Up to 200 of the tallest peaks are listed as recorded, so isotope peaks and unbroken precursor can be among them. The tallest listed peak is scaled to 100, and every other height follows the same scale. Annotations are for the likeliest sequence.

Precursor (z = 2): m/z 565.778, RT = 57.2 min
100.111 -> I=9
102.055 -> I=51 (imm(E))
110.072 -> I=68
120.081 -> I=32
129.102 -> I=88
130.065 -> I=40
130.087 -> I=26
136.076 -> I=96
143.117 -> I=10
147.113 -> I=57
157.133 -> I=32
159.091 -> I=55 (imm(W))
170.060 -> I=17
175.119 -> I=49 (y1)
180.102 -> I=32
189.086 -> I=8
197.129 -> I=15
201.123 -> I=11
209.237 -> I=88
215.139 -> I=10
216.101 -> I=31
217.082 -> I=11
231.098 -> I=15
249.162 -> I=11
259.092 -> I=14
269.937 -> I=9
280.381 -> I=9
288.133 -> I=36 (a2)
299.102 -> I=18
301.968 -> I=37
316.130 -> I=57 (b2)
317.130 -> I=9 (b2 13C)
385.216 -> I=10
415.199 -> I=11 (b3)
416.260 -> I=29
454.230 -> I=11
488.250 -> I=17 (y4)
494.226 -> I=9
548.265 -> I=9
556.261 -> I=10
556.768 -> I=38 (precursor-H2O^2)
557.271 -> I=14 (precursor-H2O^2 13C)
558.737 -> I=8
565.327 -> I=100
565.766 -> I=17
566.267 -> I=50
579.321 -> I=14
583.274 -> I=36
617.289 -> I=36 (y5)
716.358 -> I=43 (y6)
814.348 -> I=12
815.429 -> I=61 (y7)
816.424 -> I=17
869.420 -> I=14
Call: WEVVESPER
Assignment confidence: 99%
Mods: none; Molecular formula: C50H75N13O17; Theoretical neutral mass: 1129.5404 Da; Share of listed intensity explained: 29%; Bond coverage: 5 of 8; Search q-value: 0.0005; Observed mass: 1129.541 Da; Order not shown by the fragments: W1-E2, S6-E8

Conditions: Taxon: Arabidopsis thaliana. Sample conditions: strain: Columbia-0; genotype: wild type. Proteins were subjected to digestion with trypsin. Data were collected with HCD fragmentation on Q Exactive HF.